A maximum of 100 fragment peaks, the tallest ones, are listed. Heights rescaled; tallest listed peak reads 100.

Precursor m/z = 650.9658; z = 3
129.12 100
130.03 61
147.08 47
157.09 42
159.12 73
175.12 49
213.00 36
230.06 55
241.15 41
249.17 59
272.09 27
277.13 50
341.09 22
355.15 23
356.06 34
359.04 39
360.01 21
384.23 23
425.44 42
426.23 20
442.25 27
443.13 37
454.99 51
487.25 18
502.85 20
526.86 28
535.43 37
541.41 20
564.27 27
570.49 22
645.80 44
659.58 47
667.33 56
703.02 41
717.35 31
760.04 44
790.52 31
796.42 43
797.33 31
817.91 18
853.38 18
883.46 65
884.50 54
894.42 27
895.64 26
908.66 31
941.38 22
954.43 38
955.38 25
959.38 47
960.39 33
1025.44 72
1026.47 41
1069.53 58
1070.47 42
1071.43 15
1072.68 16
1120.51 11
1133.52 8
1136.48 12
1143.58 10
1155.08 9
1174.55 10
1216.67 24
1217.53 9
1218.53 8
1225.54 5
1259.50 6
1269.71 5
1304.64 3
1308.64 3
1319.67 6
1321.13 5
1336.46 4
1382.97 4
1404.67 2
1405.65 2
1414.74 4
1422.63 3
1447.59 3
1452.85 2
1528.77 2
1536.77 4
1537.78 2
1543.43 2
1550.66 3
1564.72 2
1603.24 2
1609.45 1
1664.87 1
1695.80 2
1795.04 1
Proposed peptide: QEDSSSTFWSPRPSPDK
Estimated confidence: 0.99
PTMs: none
Precursor error: +0.0 ppm
Intensity explained: 35%
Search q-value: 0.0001
From protein: Zona pellucida sperm-binding protein 3 (LOC108703555, A0A8J0U2G9)
Protein positions: 273-289
Protein's organism: Xenopus laevis
Residues whose order the peaks leave open: Q1-S5, P11-R12, P13-S14, P15-D16
Matched peaks: 129.12 y1-H2O, 159.12 W immonium, 883.46 y8, 1069.53 y9, 230.06 a2, 659.58 y11++, 147.08 y1, 796.42 y7, 1070.47 y9 M+1, 703.02 y12++, 359.04 y3, 535.43 y9++, 443.13 b4-NH3, 717.35 b7-H2O, 272.09 y5++, 1216.67 y10, 355.15 b3-H2O, 341.09 y3-H2O, 1217.53 y10 M+1, 1404.67 y12, 1405.65 y12 M+1

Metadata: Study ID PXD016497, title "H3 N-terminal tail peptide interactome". The sample originates from Xenopus laevis. Experimental condition: material: egg extract; extract: biotinylated H3.3 N-terminal tail peptide pull-down, streptavidin beads. The peptides come from proteins digested with trypsin. Instrument = Orbitrap Fusion; fragmentation = HCD. Fragments were measured at unit resolution, so match them within 0.5 m/z.